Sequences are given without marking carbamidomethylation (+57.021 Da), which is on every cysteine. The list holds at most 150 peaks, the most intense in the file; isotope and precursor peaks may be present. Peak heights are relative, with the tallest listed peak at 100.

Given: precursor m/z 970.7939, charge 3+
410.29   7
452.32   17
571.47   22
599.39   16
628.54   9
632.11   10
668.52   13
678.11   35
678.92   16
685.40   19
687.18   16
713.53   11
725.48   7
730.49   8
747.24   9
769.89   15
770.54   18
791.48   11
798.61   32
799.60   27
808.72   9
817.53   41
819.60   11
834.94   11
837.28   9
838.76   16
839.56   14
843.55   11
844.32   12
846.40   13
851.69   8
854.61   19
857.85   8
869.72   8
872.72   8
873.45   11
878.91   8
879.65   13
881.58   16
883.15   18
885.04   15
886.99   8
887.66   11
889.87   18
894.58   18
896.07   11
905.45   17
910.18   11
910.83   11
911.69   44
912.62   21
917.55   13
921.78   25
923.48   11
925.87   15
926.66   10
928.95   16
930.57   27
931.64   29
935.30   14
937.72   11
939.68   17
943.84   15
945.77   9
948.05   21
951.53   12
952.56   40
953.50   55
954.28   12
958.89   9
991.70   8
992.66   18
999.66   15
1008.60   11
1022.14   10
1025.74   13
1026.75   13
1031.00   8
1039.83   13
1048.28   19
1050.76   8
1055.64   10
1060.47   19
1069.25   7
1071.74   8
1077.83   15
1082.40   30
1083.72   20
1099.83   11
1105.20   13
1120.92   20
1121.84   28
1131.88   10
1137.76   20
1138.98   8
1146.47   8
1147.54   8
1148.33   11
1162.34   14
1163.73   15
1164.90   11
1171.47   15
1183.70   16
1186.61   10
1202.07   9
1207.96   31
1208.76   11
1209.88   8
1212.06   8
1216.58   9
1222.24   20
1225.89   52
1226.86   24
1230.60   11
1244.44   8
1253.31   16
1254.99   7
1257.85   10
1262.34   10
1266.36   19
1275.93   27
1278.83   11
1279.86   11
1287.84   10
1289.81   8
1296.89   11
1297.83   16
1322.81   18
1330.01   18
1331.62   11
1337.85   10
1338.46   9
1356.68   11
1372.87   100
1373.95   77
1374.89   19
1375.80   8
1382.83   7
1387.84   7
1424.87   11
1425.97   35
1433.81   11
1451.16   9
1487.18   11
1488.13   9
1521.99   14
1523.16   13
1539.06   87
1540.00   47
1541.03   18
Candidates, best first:
1) TDPDAANLINSLAQNPPTFLSMFAQSM[+15.9949], probability 0.90
2) TDPDAANLINSLAQNPPTFLSM[+15.9949]FAQSM, probability 0.05
These differ only in where the modification sits.
Precursor error: +0.8 ppm; Matched intensity: 27%; Bonds covered: 15 of 26; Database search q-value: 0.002; Taxon: Selaginella moellendorffii; Observed mass: 2909.360 Da; Order taken from the database: T1-A6, S11-L12, P16-F19, A24-Q25, S26-M27
Assignments for the first candidate: y4 at 452.32, y5 at 599.39, y6 at 730.49, y7 at 817.53, y8 at 930.57, y12 at 1372.87, b6 at 571.47, b7 at 685.40, b8 at 798.61, b9 at 911.69, b10 at 1025.74, b12 at 1225.89, b13 at 1296.89, b14 at 1424.87, b15 at 1539.06, b25^2 at 1330.01, b7-NH3 at 668.52, b12 isotope at 1226.86, y12 isotope at 1373.95, b15 isotope at 1540.00

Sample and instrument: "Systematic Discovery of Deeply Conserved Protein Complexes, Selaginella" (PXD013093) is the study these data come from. Origin (species): Selaginella moellendorffii. Sample details: run type: fraction series; material: green tissue; extract: native protein extract, size exclusion chromatography; fraction: SEC fraction 30. Peptides were generated by digestion with trypsin. Measured on Orbitrap Fusion Lumos. Fragment m/z values are accurate only to about 0.5.